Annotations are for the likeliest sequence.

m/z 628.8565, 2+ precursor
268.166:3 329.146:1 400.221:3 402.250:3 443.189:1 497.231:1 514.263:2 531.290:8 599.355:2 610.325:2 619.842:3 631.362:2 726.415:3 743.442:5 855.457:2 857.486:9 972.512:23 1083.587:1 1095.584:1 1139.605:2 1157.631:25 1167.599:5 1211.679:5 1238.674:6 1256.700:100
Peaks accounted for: [(402.250, "y3"), (531.290, "y4"), (743.442, "y6"), (857.486, "y7"), (972.512, "y8"), (1157.631, "y9"), (400.221, "b3"), (514.263, "b4"), (726.415, "b6"), (855.457, "b7"), (268.166, "b2-NH3"), (497.231, "b4-NH3"), (610.325, "b5-NH3"), (619.842, "p-H2O++"), (1256.700, "p")]
Leading candidate: VK(+57.02)DNLVELNR
Confidence: 0.85
Share of listed intensity explained: 88%; Backbone bonds with an ion: 6 of 9; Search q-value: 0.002; Protein: Uncharacterized protein (A0A6M4B9T0); Location: 165-174; Measured neutral mass: 1255.698 Da; Residues whose order the peaks leave open: L5-V6, L8-R10

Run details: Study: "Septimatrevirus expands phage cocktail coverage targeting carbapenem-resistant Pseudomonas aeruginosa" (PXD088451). Peptides were produced with trypsin as the protease. The experiment used timsTOF HT as its mass spectrometer.